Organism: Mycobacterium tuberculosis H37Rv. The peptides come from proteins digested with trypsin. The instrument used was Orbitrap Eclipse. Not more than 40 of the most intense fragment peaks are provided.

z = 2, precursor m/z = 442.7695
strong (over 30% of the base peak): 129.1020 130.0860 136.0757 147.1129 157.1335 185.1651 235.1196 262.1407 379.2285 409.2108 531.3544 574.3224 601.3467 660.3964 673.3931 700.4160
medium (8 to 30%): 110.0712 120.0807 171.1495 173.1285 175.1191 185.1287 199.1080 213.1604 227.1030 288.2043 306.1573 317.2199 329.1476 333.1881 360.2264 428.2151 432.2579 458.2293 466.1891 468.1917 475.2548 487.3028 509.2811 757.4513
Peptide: ALVNAQLR
Confidence: 99%
PTMs: none
Molecular formula: C38H69N13O11
Mass error: +0.6 ppm
Intensity explained: 17%
Bonds covered: 5 of 7
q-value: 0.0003
Protein: Putative diacyglycerol O-acyltransferase Rv3480c (Rv3480c, P9WKA7)
Location: 237-244
Taxon: Mycobacterium tuberculosis
Residues the ladder does not order: A1-L2, A5-Q6
Peak assignments:
y(1) 175.12
y(2) 288.20
y(4) 487.30
y(5) 601.35
y(6) 700.42
b(2) 185.13
a(2) 157.13
Apparently also in the isolation window: LVVVDNVK, charge 2, m/z 443.27; its peaks: y(1) 147.11, b(2) 213.16, y(3) 360.23, y(4) 475.25, y(5) 574.32, y(6) 673.39